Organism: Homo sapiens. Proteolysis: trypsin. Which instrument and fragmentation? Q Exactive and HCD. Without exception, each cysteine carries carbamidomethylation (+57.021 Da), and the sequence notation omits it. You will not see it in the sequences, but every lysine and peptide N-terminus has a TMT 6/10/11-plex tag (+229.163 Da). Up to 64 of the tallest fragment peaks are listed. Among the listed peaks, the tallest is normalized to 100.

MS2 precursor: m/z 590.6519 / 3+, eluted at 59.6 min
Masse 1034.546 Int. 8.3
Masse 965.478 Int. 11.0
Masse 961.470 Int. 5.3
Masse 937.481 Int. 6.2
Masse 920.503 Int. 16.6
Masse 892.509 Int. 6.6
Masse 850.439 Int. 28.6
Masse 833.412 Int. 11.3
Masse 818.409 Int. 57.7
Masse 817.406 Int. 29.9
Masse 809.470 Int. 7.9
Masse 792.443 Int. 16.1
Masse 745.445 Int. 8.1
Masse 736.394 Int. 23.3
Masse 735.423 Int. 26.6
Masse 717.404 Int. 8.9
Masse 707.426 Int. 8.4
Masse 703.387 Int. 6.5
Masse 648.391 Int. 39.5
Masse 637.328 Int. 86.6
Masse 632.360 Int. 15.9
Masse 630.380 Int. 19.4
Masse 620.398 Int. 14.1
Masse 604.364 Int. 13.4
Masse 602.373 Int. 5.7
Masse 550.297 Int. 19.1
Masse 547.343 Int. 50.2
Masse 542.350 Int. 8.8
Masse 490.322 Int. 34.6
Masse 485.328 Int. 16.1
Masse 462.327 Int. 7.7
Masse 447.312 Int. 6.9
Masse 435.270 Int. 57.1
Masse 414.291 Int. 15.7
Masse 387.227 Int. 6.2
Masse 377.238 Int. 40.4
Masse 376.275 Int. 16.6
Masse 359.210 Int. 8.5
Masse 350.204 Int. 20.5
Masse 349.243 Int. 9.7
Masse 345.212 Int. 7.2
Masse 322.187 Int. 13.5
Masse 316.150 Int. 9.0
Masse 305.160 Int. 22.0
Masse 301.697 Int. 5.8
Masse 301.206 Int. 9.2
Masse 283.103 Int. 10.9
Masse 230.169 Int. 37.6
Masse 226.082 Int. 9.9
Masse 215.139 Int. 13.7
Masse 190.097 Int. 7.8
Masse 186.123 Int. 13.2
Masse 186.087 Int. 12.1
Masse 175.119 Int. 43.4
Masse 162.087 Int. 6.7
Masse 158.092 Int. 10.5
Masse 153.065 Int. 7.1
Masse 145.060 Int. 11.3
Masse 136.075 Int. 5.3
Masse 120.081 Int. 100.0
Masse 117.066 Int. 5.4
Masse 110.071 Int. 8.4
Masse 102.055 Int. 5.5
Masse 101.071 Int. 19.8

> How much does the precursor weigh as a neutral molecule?
1768.934 Da = 3 × (m/z − 1.00728).

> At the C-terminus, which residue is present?
The residue is arginine (R).

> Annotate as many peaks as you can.
101.071	Q immonium
117.066	int. SG-CO
120.081	F immonium
145.060	int. SG
158.092	y1-NH3
175.119	y1
186.087	int. GQ
230.169	cleaved tag
305.160	y2-NH3
316.150	int. SDI
322.187	y2
349.243	a1
377.238	b1
435.270	y3
462.327	a2
490.322	b2
547.343	b3
550.297	y4
620.398	a4
630.380	b4-H2O
637.328	y5
648.391	b4
707.426	a5
735.423	b5
736.394	y6
792.443	b6
833.412	y7-NH3
850.439	y7
892.509	a7
920.503	b7
961.470	y8-NH3
1034.546	b8

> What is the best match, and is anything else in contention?
FLGTSGQNVSDIFR
Probability: 0.99
Competing matches: none in contention